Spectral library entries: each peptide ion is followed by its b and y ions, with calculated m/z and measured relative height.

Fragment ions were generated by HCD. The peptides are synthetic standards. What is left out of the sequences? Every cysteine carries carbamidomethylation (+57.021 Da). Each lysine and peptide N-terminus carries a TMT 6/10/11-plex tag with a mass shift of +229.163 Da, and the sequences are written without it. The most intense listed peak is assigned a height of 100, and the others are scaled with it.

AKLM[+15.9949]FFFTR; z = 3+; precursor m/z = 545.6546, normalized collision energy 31
175.119 100 y(1)
301.207 10 b(1)
329.736 29 b(2)(2+)
386.278 29 b(3)(2+)
423.235 6 y(3)
459.796 23 b(4)(2+)
533.330 42 b(5)(2+)
570.303 12 y(4)
606.864 59 b(6)(2+)
667.878 20 y(8)(2+)
680.399 61 b(7)(2+)
717.372 19 y(5)
730.922 54 b(8)(2+)
864.407 6 y(6)
977.491 7 y(7)

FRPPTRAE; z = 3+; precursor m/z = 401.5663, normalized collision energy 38
148.060 20 y(1)
219.098 10 y(2)
267.173 56 b(2)(2+)
287.153 17 y(5)(2+)
315.700 13 b(3)(2+)
335.680 16 y(6)(2+)
375.199 9 y(3)
377.239 46 b(1)
413.730 10 y(7)(2+)
414.750 14 b(5)(2+)
476.246 25 y(4)
573.299 100 y(5)
670.352 83 y(6)

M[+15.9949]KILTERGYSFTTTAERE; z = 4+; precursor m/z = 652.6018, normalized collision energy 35
148.060 30 y(1)
303.148 4 y(5)(2+)
304.162 100 y(2)
353.672 2 y(6)(2+)
367.735 13 b(2)(2+)
377.206 7 b(1)
424.277 13 b(3)(2+)
433.204 13 y(3)
449.613 15 b(7)(3+)
480.819 11 b(4)(2+)
504.241 43 y(4)
522.974 4 b(9)(3+)
531.343 11 b(5)(2+)
551.985 4 b(10)(3+)
595.865 15 b(6)(2+)
601.008 11 b(11)(3+)
605.289 67 y(5)
634.690 17 b(12)(3+)
668.373 13 b(13)(3+)
702.055 11 b(14)(3+)
706.337 70 y(6)
709.339 24 y(12)(2+)
744.401 87 y(17)(3+)
768.749 7 b(16)(3+)
773.860 7 y(13)(2+)
807.384 52 y(7)
824.384 9 y(14)(2+)
880.926 15 y(15)(2+)
937.468 15 y(16)(2+)
954.453 17 y(8)
1041.485 15 y(9)
1116.097 4 y(17)(2+)
1261.570 9 y(11)

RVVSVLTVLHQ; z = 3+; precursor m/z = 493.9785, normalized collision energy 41
147.076 32 y(1)
193.639 5 b(1)(2+)
284.135 32 y(2)
292.708 3 b(3)(2+)
336.224 15 b(4)(2+)
385.758 33 b(5)(2+)
397.219 4 y(3)
442.300 69 b(6)(2+)
485.340 3 b(2)
492.824 100 b(7)(2+)
542.358 21 b(8)(2+)
584.408 3 b(3)
597.336 3 y(5)
598.900 3 b(9)(2+)
671.440 12 b(4)
770.509 31 b(5)
883.593 28 b(6)
984.640 64 b(7)
1083.709 22 b(8)
1196.793 3 b(9)

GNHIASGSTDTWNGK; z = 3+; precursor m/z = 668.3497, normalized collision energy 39
269.650 44 b(3)(2+)
287.192 2 b(1)
326.192 22 b(4)(2+)
361.711 25 b(5)(2+)
376.276 14 y(1)
401.235 24 b(2)
405.227 8 b(6)(2+)
433.297 58 y(2)
433.738 9 b(7)(2+)
477.254 5 b(8)(2+)
538.294 100 b(3)
547.340 69 y(3)
585.291 17 b(10)(2+)
635.815 4 b(11)(2+)
651.378 28 b(4)
722.415 17 b(5)
733.419 25 y(4)
809.447 4 b(6)
834.467 13 y(5)
866.468 5 b(7)
949.494 7 y(6)
953.500 4 b(8)
1050.542 3 y(7)
1137.574 2 y(8)
1169.575 6 b(10)
1194.595 2 y(9)
1281.627 4 y(10)